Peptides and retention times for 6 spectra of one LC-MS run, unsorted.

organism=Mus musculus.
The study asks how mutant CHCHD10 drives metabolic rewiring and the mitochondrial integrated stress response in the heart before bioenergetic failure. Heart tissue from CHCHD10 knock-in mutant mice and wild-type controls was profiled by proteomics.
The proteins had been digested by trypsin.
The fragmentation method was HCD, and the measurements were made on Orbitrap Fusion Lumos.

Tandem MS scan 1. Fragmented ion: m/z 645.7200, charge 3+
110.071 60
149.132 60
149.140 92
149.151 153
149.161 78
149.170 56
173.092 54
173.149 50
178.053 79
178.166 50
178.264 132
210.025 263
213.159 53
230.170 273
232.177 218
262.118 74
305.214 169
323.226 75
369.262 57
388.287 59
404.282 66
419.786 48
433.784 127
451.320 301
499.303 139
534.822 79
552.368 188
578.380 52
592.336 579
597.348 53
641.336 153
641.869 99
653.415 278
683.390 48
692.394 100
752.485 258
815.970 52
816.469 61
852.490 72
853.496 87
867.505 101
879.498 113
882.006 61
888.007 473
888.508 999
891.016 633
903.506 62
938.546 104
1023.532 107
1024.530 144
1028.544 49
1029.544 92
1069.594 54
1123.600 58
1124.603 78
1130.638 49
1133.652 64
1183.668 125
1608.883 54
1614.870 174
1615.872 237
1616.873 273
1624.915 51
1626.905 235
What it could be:
  (tmtpro)-K(tmtpro)EMADVTTK(tmtpro), probability 99%
Peaks accounted for:
110.071 60 ?
149.132 60 ?
149.140 92 ?
149.151 153 ?
149.161 78 ?
149.170 56 ?
173.092 54 ?
173.149 50 ?
178.053 79 ?
178.166 50 ?
178.264 132 ?
210.025 263 ?
213.159 53 ?
230.170 273 ?
232.177 218 ?
262.118 74 ?
305.214 169 cleaved tag
323.226 75 ?
369.262 57 b1^2+
388.287 59 ?
404.282 66 ?
419.786 48 ?
433.784 127 b2^2+
451.320 301 y1
499.303 139 b3^2+
534.822 79 b4^2+
552.368 188 y2
578.380 52 ?
592.336 579 b5^2+
597.348 53 ?
641.336 153 ?
641.869 99 b6^2+
653.415 278 y3
683.390 48 b7-H2O^2+
692.394 100 b7^2+
752.485 258 y4
815.970 52 ?
816.469 61 ?
852.490 72 ?
853.496 87 ?
867.505 101 y5
879.498 113 ?
882.006 61 ?
888.007 473 ?
888.508 999 ?
891.016 633 ?
903.506 62 ?
938.546 104 y6
1023.532 107 ?
1024.530 144 ?
1028.544 49 ?
1029.544 92 ?
1069.594 54 y7
1123.600 58 ?
1124.603 78 ?
1130.638 49 ?
1133.652 64 ?
1183.668 125 b5
1608.883 54 ?
1614.870 174 ?
1615.872 237 ?
1616.873 273 ?
1624.915 51 ?
1626.905 235 ?
Retention time: 37.0 min

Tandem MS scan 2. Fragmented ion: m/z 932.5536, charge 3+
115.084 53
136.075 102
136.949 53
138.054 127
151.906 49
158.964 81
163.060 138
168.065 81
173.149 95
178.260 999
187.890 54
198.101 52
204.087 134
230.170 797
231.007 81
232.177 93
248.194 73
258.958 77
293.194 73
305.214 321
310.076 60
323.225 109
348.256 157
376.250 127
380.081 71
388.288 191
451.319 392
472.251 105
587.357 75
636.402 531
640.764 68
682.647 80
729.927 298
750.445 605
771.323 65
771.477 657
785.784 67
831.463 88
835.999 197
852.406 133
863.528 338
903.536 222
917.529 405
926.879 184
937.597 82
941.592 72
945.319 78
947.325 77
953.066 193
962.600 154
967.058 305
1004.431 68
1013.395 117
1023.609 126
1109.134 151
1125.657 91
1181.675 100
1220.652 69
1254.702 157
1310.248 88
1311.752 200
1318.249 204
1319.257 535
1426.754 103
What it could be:
  (tmtpro)-AEK(tmtpro)K(tmtpro)GDEYVINGQK(tmtpro), probability 99%
Peaks accounted for:
115.084 53 ?
136.075 102 imm. Y
136.949 53 ?
138.054 127 ?
151.906 49 ?
158.964 81 ?
163.060 138 ?
168.065 81 ?
173.149 95 ?
178.260 999 ?
187.890 54 ?
198.101 52 ?
204.087 134 ?
230.170 797 ?
231.007 81 ?
232.177 93 ?
248.194 73 ?
258.958 77 ?
293.194 73 ?
305.214 321 cleaved tag
310.076 60 ?
323.225 109 ?
348.256 157 a1
376.250 127 b1
380.081 71 ?
388.288 191 ?
451.319 392 y1
472.251 105 ?
587.357 75 ?
636.402 531 y3
640.764 68 ?
682.647 80 ?
729.927 298 ?
750.445 605 y4
771.323 65 ?
771.477 657 b6^2+
785.784 67 ?
831.463 88 ?
835.999 197 b7^2+
852.406 133 ?
863.528 338 y5
903.536 222 ?
917.529 405 b8^2+
926.879 184 parent-NH3^3+
937.597 82 b3
941.592 72 ?
945.319 78 ?
947.325 77 ?
953.066 193 ?
962.600 154 y6
967.058 305 b9^2+
1004.431 68 ?
1013.395 117 ?
1023.609 126 b10^2+
1109.134 151 b12^2+
1125.657 91 y7
1181.675 100 ?
1220.652 69 ?
1254.702 157 y8
1310.248 88 ?
1311.752 200 ?
1318.249 204 ?
1319.257 535 ?
1426.754 103 y10
Retention time: 38.2 min

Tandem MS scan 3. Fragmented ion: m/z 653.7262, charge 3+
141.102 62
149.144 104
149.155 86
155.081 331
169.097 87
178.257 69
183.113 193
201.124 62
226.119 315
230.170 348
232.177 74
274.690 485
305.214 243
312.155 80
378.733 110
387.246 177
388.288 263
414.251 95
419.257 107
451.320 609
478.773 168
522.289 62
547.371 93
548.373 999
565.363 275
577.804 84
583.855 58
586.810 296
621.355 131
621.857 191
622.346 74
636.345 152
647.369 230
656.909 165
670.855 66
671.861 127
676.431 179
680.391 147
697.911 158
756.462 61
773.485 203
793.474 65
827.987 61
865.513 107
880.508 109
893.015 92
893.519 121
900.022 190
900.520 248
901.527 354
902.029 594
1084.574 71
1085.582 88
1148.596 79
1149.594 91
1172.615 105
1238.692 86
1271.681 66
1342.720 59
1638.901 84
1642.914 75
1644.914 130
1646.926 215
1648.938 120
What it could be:
  (tmtpro)-NLDK(tmtpro)SIDNK(tmtpro), probability 99%
Peaks accounted for:
141.102 62 ?
149.144 104 ?
149.155 86 ?
155.081 331 ?
169.097 87 ?
178.257 69 ?
183.113 193 ?
201.124 62 ?
226.119 315 ?
230.170 348 ?
232.177 74 ?
274.690 485 ?
305.214 243 cleaved tag
312.155 80 ?
378.733 110 ?
387.246 177 ?
388.288 263 ?
414.251 95 ?
419.257 107 b1
451.320 609 y1
478.773 168 ?
522.289 62 ?
547.371 93 ?
548.373 999 ?
565.363 275 y2
577.804 84 ?
583.855 58 b5^2+
586.810 296 ?
621.355 131 ?
621.857 191 ?
622.346 74 ?
636.345 152 ?
647.369 230 b3
656.909 165 y6^2+
670.855 66 ?
671.861 127 ?
676.431 179 ?
680.391 147 y3
697.911 158 b7^2+
756.462 61 ?
773.485 203 ?
793.474 65 y4
827.987 61 ?
865.513 107 ?
880.508 109 y5
893.015 92 ?
893.519 121 ?
900.022 190 ?
900.520 248 ?
901.527 354 ?
902.029 594 ?
1084.574 71 ?
1085.582 88 ?
1148.596 79 ?
1149.594 91 ?
1172.615 105 ?
1238.692 86 ?
1271.681 66 ?
1342.720 59 ?
1638.901 84 ?
1642.914 75 ?
1644.914 130 ?
1646.926 215 ?
1648.938 120 ?
Retention time: 38.8 min

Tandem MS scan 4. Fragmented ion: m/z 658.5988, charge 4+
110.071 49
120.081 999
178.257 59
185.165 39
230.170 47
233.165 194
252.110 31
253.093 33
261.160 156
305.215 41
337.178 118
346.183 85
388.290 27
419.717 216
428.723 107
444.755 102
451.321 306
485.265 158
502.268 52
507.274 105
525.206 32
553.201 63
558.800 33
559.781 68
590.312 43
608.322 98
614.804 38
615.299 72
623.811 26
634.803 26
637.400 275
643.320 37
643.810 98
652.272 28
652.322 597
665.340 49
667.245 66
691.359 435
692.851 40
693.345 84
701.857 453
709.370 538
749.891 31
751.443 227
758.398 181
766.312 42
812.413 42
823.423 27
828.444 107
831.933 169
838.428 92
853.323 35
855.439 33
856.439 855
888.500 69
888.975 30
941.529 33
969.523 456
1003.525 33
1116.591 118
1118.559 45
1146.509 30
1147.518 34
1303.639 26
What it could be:
  (tmtpro)-SDTTFLFLVGQDDHNWK(tmtpro), probability 99%
Peaks accounted for:
110.071 49 imm. H
120.081 999 imm. F
178.257 59 ?
185.165 39 ?
230.170 47 ?
233.165 194 int(FL-CO)
252.110 31 int(HN)
253.093 33 int(DH)
261.160 156 int(FL)
305.215 41 cleaved tag
337.178 118 ?
346.183 85 ?
388.290 27 ?
419.717 216 ?
428.723 107 ?
444.755 102 y4^2+
451.321 306 y1
485.265 158 ?
502.268 52 y5^2+
507.274 105 b2
525.206 32 ?
553.201 63 ?
558.800 33 ?
559.781 68 y6^2+
590.312 43 b3-H2O
608.322 98 b3
614.804 38 y7-H2O^2+
615.299 72 y7-NH3^2+
623.811 26 y7^2+
634.803 26 ?
637.400 275 y2
643.320 37 y8-H2O^2+
643.810 98 y8-NH3^2+
652.272 28 ?
652.322 597 y8^2+
665.340 49 ?
667.245 66 ?
691.359 435 b4-H2O
692.851 40 y9-H2O^2+
693.345 84 y9-NH3^2+
701.857 453 y9^2+
709.370 538 b4
749.891 31 y10-NH3^2+
751.443 227 y3
758.398 181 y10^2+
766.312 42 ?
812.413 42 ?
823.423 27 y11-NH3^2+
828.444 107 a5
831.933 169 y11^2+
838.428 92 b5-H2O
853.323 35 ?
855.439 33 ?
856.439 855 b5
888.500 69 y4
888.975 30 ?
941.529 33 a6
969.523 456 b6
1003.525 33 y5
1116.591 118 b7
1118.559 45 y6
1146.509 30 ?
1147.518 34 ?
1303.639 26 y8
Retention time: 90.5 min

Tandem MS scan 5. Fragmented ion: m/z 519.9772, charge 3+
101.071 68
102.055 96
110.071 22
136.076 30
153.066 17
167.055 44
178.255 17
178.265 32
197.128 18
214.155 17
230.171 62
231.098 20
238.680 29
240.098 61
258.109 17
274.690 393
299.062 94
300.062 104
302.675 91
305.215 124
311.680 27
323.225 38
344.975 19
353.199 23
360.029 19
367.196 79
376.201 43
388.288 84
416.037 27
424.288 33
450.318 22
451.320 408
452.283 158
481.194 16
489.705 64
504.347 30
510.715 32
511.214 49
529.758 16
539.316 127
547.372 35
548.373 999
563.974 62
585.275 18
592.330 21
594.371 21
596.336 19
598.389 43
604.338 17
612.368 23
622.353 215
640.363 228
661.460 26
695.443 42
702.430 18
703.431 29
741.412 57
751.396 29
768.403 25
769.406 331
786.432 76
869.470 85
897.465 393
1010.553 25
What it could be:
  (tmtpro)-FSTEQLPK(tmtpro), probability 99%
Peaks accounted for:
101.071 68 imm. Q
102.055 96 imm. E
110.071 22 ?
136.076 30 ?
153.066 17 ?
167.055 44 ?
178.255 17 ?
178.265 32 ?
197.128 18 ?
214.155 17 ?
230.171 62 ?
231.098 20 int(TE)
238.680 29 ?
240.098 61 int(EQ-H2O)
258.109 17 int(EQ)
274.690 393 y2^2+
299.062 94 ?
300.062 104 ?
302.675 91 ?
305.215 124 cleaved tag
311.680 27 ?
323.225 38 ?
344.975 19 ?
353.199 23 ?
360.029 19 ?
367.196 79 ?
376.201 43 ?
388.288 84 ?
416.037 27 ?
424.288 33 a1
450.318 22 ?
451.320 408 y1
452.283 158 b1
481.194 16 ?
489.705 64 ?
504.347 30 ?
510.715 32 ?
511.214 49 ?
529.758 16 ?
539.316 127 b2
547.372 35 ?
548.373 999 y2
563.974 62 ?
585.275 18 ?
592.330 21 ?
594.371 21 ?
596.336 19 ?
598.389 43 ?
604.338 17 ?
612.368 23 a3
622.353 215 b3-H2O
640.363 228 b3
661.460 26 y3
695.443 42 ?
702.430 18 ?
703.431 29 ?
741.412 57 a4
751.396 29 b4-H2O
768.403 25 ?
769.406 331 b4
786.432 76 ?
869.470 85 a5
897.465 393 b5
1010.553 25 b6
Retention time: 53.4 min

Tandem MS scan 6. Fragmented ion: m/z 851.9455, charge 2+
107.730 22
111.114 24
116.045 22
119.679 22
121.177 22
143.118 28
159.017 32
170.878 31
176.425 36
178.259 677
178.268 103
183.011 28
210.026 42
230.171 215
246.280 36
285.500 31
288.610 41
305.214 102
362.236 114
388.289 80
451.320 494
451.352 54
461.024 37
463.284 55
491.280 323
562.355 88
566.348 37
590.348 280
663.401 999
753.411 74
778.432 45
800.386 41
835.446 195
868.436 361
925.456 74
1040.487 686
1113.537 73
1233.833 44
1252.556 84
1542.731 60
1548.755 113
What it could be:
  (tmtpro)-GEVYDGDPDK(tmtpro), probability 99%
Peaks accounted for:
107.730 22 ?
111.114 24 ?
116.045 22 ?
119.679 22 ?
121.177 22 ?
143.118 28 ?
159.017 32 ?
170.878 31 ?
176.425 36 ?
178.259 677 ?
178.268 103 ?
183.011 28 ?
210.026 42 ?
230.171 215 ?
246.280 36 ?
285.500 31 ?
288.610 41 ?
305.214 102 cleaved tag
362.236 114 b1
388.289 80 ?
451.320 494 y1
451.352 54 ?
461.024 37 ?
463.284 55 a2
491.280 323 b2
562.355 88 a3
566.348 37 y2
590.348 280 b3
663.401 999 y3
753.411 74 b4
778.432 45 y4
800.386 41 ?
835.446 195 y5
868.436 361 b5
925.456 74 b6
1040.487 686 b7
1113.537 73 y7
1233.833 44 ?
1252.556 84 b9
1542.731 60 ?
1548.755 113 ?
Retention time: 31.3 min